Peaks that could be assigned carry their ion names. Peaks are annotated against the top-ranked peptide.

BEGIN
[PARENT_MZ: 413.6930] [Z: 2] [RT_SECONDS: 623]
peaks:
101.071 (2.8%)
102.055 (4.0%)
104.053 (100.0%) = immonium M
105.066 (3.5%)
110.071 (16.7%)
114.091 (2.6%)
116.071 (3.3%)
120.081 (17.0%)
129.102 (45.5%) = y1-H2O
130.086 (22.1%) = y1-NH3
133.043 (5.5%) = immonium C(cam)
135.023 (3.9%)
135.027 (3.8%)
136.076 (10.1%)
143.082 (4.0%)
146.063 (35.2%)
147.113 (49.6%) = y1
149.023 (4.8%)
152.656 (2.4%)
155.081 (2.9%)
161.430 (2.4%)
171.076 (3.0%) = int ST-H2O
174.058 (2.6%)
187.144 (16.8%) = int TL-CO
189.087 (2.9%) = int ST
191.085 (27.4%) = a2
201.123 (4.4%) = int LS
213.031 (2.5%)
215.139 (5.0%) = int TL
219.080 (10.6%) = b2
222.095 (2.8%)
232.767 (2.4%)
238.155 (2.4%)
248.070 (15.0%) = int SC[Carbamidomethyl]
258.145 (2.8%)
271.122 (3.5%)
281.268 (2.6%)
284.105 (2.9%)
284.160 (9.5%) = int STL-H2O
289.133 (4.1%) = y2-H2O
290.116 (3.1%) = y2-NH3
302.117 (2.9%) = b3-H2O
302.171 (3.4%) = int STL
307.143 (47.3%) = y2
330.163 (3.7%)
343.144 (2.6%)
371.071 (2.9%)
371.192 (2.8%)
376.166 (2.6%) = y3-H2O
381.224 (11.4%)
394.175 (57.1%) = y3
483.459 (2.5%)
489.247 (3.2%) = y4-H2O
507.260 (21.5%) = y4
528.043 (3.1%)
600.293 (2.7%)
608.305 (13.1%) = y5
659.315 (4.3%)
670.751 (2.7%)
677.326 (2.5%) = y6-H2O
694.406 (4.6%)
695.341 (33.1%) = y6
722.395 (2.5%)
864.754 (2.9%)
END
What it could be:
- MSTLSC[Carbamidomethyl]K (confidence 0.99)
Modifications: carbamidomethylation on C6
Precursor mass error: -1.2 ppm
Bonds covered: 6 of 6
Protein: Interleukin-18 (Il18, P70380)
Location: 105-111

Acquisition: The specimen is from Mus musculus. Sample details: treatment: germ-free. Proteins were digested with trypsin. Ion dissociation was performed by HCD.